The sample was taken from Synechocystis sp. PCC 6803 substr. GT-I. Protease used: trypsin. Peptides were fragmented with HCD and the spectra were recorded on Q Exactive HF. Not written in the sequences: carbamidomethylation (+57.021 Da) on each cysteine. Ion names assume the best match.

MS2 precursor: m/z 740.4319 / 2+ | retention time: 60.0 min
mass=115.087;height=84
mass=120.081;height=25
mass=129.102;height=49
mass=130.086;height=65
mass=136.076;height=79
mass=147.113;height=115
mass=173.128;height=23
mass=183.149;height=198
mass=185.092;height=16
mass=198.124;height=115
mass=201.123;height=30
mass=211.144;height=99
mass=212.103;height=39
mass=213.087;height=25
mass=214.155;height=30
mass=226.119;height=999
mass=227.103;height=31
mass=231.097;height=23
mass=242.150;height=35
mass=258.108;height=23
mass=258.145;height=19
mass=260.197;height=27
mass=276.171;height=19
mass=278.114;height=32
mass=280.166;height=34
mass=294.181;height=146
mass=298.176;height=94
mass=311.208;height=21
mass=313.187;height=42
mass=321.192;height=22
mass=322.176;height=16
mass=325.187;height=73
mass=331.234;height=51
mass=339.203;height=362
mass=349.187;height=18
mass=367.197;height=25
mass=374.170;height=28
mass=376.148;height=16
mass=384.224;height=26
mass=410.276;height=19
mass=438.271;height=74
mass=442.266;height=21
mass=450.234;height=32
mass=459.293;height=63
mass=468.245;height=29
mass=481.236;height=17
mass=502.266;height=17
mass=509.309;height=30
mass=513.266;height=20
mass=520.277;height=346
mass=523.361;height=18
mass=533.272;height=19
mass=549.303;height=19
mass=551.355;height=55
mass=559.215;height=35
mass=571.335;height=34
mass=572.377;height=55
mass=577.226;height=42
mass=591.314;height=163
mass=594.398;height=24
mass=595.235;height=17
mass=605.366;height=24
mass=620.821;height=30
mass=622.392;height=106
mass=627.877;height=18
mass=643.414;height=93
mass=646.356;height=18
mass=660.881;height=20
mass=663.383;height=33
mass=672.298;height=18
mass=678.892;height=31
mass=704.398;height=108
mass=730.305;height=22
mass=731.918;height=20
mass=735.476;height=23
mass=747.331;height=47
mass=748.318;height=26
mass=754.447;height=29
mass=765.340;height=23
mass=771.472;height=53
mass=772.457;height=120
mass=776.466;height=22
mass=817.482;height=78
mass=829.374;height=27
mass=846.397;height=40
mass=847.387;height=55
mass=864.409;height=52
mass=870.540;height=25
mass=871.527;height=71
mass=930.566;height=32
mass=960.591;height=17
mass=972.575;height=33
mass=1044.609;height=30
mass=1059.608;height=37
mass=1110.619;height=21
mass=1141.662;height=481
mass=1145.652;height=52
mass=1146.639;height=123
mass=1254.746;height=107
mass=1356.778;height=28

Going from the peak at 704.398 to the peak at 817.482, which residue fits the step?
Measured gap 113.084 versus residue mass 113.084: a match to leucine or isoleucine (L/I).

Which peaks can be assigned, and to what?
147.11 y1 +K; 294.18 y2 +F; 520.28 y4 +PE; 591.31 y5 +A; 704.40 y6 +L; 817.48 y7 +L; 930.57 y8 +L; 1044.61 y9 +N; 1141.66 y10 +P; 571.34 y10++; 1254.75 y11 +L; 627.88 y11++; 226.12 b2 +PQ; 339.20 b3 +L; 663.38 b6 +PNL; 776.47 b7 +L; 960.59 b9 +LA; 129.10 y1-H2O; 130.09 y1-NH3; 276.17 y2-H2O; 502.27 y4-H2O; 321.19 b3-H2O; 322.18 b3-NH3; 533.27 b5-NH3; 646.36 b6-NH3; 198.12 a2; 311.21 a3; 731.92 p-NH3++; 183.15 int LP-CO; 211.14 int LP; 212.10 int PN; 214.16 int QL-CO; 227.10 int PE; 242.15 int QL; 325.19 int LPN; 374.17 int PEF; 438.27 int LPNL; 551.36 int PNLLL; 622.39 int PNLLLA; 120.08 Imm-F

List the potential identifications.
  PQLPNLLLAPEFK (near certain)

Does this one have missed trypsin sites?
None were missed.

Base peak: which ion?
m/z 226.119: b2, the first 2 residues (PQ), charge 1+.